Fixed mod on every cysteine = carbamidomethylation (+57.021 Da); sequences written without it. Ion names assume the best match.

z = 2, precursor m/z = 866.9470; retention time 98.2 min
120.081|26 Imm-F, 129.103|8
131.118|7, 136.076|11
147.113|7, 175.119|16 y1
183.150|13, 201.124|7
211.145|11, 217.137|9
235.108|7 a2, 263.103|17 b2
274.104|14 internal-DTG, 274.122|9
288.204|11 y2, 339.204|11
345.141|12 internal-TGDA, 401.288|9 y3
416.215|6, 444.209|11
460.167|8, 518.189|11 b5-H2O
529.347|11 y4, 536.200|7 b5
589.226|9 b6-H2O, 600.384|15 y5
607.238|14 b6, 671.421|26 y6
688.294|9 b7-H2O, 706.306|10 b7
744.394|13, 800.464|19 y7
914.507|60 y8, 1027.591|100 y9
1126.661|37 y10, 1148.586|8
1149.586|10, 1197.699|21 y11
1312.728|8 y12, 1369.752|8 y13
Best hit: FDTGDAVLNEAAQILR [0.99]
Precursor mass error: +0.2 ppm | Protein: RNA transcription, translation and transport factor protein (RTRAF, Q9Y224) | Location: 190-205 | Species: Homo sapiens

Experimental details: The sample was taken from Homo sapiens. Conditions of this sample: material: kidney tissue; method: LC-MS/MS, Q Exactive HF. How were the ions fragmented? By HCD.